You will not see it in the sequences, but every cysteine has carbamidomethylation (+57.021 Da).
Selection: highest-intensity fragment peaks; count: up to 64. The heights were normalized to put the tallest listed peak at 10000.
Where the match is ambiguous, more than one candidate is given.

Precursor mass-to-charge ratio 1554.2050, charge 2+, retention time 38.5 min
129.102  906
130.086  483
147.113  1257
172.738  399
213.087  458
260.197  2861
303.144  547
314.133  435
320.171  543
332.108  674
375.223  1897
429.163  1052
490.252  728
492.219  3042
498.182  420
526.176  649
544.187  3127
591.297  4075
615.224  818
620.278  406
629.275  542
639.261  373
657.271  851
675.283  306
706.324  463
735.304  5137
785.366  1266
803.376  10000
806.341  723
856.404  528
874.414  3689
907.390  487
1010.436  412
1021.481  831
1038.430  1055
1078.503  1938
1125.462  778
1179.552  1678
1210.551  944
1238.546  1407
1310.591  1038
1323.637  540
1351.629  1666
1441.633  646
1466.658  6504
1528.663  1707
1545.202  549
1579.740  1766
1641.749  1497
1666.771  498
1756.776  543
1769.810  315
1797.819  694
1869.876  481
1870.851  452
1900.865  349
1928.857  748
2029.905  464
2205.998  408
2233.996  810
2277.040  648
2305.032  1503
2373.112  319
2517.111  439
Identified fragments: 147.113: y1 +K | 260.197: y2 +L | 375.223: y3 +D | 490.252: y4 +D | 591.297: y5 +T | 706.324: y6 +D | 803.376: y7 +P | 874.414: y8 +A | 1021.481: y9 +F | 1078.503: y10 +G | 1179.552: y11 +T | 1310.591: y12 +M | 1441.633: y13 +M | 1528.663: y14 +S | 1641.749: y15 +I | 1756.776: y16 +D | 2373.112: y22 | 320.171: b2 +YR | 492.219: b4 +GD | 620.278: b5 +Q | 735.304: b6 +D | 806.341: b7 +A | 907.390: b8 +T | 1038.430: b9 +M | 1125.462: b10 +S | 1238.546: b11 +I | 1351.629: b12 +L | 1466.658: b13 +D | 1579.740: b14 +I | 1666.771: b15 +S | 1797.819: b16 +M | 1928.857: b17 +M | 2029.905: b18 +T | 2233.996: b20 +GF | 2305.032: b21 +A | 2517.111: b23 +PD | 129.102: y1-H2O | 130.086: y1-NH3 | 785.366: y7-H2O | 856.404: y8-H2O | 303.144: b2-NH3 | 1010.436: a9 | 1210.551: a11 | 1323.637: a12 | 1769.810: a16 | 1900.865: a17 | 2205.998: a20 | 2277.040: a21 | 1545.202: parent-H2O++ | 213.087: int. PD | 314.133: int. PDT | 332.108: int. DTD | 429.163: int. PDTD | 544.187: int. PDTDD | 657.271: int. PDTDDL
Putative IDs:
1) YRGDQDATMSILDISMMTGFAPDTDDLK, probability 0.99
Formula: C131H207N33O48S3
Calculated mass: 3106.3933 Da
Mass error: +0.7 ppm
Matched intensity: 95%
Backbone bonds with an ion: 25 of 27
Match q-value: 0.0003
Source protein: Complement C3 (C3, P01024)
Location: 1392-1419
Species: Homo sapiens
Measured neutral mass: 3106.395 Da

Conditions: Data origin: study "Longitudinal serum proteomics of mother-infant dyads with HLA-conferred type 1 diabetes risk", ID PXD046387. Biological source: Homo sapiens. The sample: material: cord blood serum; clinical group: HLA-conferred type 1 diabetes risk; time: birth. For digestion, trypsin was used. Setup: Q Exactive HF, HCD.